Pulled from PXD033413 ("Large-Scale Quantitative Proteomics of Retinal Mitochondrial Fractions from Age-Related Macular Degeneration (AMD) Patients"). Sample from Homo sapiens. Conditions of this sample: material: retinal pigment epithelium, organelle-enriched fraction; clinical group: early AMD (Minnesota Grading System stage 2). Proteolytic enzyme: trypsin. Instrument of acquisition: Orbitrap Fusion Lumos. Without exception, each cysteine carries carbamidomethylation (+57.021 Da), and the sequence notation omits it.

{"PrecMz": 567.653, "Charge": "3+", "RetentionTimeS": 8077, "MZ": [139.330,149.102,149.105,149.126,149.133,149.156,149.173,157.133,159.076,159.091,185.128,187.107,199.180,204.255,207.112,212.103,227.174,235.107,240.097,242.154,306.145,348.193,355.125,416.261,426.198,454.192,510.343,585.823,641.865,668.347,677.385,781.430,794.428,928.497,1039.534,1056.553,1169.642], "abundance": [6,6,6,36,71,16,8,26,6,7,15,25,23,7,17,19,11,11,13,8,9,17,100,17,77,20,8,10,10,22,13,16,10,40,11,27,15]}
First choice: LAYAIIQFLHDQLR
Estimated confidence: 99%
Elemental formula: C80H125N21O20; Calculated monoisotopic mass: 1699.9410 Da; Share of listed intensity explained: 33%; Bond coverage: 10 of 13; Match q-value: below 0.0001; Source protein: Small glutamine-rich tetratricopeptide repeat-containing protein alpha (SGTA, O43765); Protein's organism: Homo sapiens; Observed mass: 1699.937 Da; Order taken from the database: H10-D11, Q12-R14
Fragment assignments: [(416.261, "y3"), (668.347, "y5"), (781.430, "y6"), (928.497, "y7"), (1056.553, "y8"), (1169.642, "y9"), (641.865, "y10^2"), (677.385, "y11^2"), (794.428, "y13^2"), (185.128, "b2"), (348.193, "b3"), (1039.534, "y8-NH3"), (157.133, "a2"), (306.145, "internal AYA")]